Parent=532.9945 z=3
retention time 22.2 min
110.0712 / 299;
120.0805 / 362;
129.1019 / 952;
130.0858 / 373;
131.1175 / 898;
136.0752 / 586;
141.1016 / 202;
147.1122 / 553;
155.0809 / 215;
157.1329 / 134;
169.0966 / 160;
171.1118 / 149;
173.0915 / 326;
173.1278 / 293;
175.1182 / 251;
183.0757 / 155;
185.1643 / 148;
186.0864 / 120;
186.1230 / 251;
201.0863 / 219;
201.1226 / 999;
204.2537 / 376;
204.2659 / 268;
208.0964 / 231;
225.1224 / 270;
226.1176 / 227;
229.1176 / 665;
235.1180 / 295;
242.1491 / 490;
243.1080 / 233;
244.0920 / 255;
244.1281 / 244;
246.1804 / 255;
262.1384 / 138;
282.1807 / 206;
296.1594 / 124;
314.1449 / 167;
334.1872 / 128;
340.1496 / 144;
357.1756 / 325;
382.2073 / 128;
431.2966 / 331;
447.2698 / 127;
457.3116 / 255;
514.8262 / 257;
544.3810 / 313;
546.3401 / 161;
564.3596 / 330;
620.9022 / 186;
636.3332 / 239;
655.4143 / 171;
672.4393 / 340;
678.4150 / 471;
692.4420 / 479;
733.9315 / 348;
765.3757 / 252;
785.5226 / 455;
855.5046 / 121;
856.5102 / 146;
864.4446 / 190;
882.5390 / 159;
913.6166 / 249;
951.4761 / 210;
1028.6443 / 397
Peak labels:
| m/z | ion |
|---|---|
| 147.1122 | y1 |
| 246.1804 | y2 |
| 431.2966 | y3 |
| 544.3810 | y4 |
| 672.4393 | y5 |
| 785.5226 | y6 |
| 913.6166 | y7 |
| 457.3116 | y7++ |
| 1028.6443 | y8 |
| 514.8262 | y8++ |
| 564.3596 | y9++ |
| 620.9022 | y10++ |
| 678.4150 | y11++ |
| 242.1491 | b2 |
| 357.1756 | b3 |
| 129.1019 | y1-H2O |
| 130.0858 | y1-NH3 |
| 655.4143 | y5-NH3 |
| 733.9315 | y12-NH3++ |
| 225.1224 | b2-NH3 |
| 340.1496 | b3-NH3 |
Call: LQDLVDKLQLK(+57.02)VK
Match probability: 90%
Calculated monoisotopic mass: 1595.9610 Da; Bonds covered: 11 of 12; Neutral mass: 1595.962 Da; Order not shown by the fragments: L1-Q2

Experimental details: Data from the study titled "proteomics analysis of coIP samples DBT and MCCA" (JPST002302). Species of origin: Mus musculus. Co-immunoprecipitation proteomics from mouse hearts to examine interaction partners of BCKDH complex component DBT and of MCCA in wild type versus mitolnc-deficient mice. Specific antibody pull-downs are compared with IgG control pull-downs, with three biological replicates per group, each analysed as several runs. Conditions of this sample: genotype: wild type; treatment: anti-MCCA antibody pull-down. Proteolysis: trypsin. Fragmentation: HCD; instrument: Q Exactive.